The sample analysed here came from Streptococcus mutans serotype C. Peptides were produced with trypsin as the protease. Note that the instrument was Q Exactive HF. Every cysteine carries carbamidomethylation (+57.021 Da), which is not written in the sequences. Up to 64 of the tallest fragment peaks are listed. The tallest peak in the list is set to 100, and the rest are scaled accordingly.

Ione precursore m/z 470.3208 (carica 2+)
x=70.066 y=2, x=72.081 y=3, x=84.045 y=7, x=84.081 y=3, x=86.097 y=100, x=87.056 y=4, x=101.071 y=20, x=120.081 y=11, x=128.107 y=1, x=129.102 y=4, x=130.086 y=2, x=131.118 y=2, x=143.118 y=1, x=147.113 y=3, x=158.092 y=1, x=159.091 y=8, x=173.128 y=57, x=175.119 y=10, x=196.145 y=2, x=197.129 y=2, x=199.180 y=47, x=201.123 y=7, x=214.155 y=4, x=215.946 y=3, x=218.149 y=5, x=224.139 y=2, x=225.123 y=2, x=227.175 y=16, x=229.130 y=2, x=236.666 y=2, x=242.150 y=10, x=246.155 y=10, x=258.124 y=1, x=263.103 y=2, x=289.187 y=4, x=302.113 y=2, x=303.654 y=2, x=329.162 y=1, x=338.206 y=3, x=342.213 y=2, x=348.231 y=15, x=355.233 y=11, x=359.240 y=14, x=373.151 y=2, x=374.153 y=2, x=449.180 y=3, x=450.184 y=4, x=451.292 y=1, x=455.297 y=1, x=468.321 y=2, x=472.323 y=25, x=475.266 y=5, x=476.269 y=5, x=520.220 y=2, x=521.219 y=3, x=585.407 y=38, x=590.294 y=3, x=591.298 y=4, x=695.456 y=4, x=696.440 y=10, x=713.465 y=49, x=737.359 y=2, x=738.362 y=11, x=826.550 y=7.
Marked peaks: 175.12 is y(1) +R, 246.16 is y(2) +A, 359.24 is y(3) +L, 472.32 is y(4) +L, 236.67 is y(4)++, 585.41 is y(5) +L, 713.47 is y(6) +Q, 826.55 is y(7) +L, 227.18 is b(2) +LL, 355.23 is b(3) +Q, 468.32 is b(4) +L, 158.09 is y(1)-NH3, 229.13 is y(2)-NH3, 342.21 is y(3)-NH3, 455.30 is y(4)-NH3, 696.44 is y(6)-NH3, 338.21 is b(3)-NH3, 451.29 is b(4)-NH3, 199.18 is a(2), 214.16 is internal LQ-CO, 242.15 is internal LQ, 84.05 is imm. Q-NH3, 86.10 is imm. L/I, 101.07 is imm. Q
Proposed peptide: LLQLLLAR (0.99)
Mods: none
Calculated mass: 938.6277 Da
Explained intensity: 66%
Backbone bonds with an ion: 7 of 7
Species: Streptococcus mutans
Apparently also in the isolation window: SLFDWAAK (2+, m/z 469.24): 147.11 is y(1), 201.12 is b(2), 218.15 is y(2), 289.19 is y(3), 475.27 is y(4), 590.29 is y(5), 737.36 is y(6)